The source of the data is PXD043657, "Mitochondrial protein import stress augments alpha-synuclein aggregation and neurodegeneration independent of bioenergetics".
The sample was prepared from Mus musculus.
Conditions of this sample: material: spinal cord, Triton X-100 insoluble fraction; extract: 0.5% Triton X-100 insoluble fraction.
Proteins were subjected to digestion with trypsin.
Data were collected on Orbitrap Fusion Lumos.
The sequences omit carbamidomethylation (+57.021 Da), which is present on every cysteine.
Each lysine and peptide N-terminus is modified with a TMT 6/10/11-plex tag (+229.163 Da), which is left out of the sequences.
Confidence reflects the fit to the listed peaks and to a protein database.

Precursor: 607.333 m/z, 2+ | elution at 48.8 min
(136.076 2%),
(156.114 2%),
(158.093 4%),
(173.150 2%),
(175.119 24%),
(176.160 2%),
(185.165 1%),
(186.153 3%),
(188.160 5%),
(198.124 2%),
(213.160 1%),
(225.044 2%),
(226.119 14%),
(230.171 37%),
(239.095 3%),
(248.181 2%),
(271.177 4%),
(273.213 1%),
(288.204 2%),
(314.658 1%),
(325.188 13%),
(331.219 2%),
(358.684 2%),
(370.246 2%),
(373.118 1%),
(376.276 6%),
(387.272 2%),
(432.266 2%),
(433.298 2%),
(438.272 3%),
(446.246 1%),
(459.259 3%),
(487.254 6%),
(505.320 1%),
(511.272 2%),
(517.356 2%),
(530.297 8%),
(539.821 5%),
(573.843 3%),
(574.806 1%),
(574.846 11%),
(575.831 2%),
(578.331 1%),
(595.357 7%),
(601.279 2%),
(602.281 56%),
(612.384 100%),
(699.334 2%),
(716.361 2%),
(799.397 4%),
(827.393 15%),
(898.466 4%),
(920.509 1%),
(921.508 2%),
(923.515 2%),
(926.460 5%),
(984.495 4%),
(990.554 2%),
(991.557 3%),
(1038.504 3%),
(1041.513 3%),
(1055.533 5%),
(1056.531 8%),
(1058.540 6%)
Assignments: 612.384 is y5+; 602.281 is b3+; 230.171 is intact tag; 175.119 is y1+; 827.393 is b5+; 226.119 is PQ internal; 325.188 is PQV internal; 595.357 is y5-NH3+; 487.254 is b2+; 926.460 is b6+; 271.177 is y2-NH3+; 898.466 is a6+; 158.093 is y1-NH3+; 799.397 is a5+; 459.259 is a2+; 438.272 is PQVI internal; 370.246 is y3-NH3+; 699.334 is b4+; 288.204 is y2+; 387.272 is y3+; 198.124 is PQ-CO internal; 185.165 is VI-CO internal; 373.118 is CDP internal; 213.160 is VI internal
Rank 1: PCDPQVIR
Confidence in the match: high
Also possible: none
Share of listed intensity explained: 73%; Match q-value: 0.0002; Residues the ladder does not order: P1-C2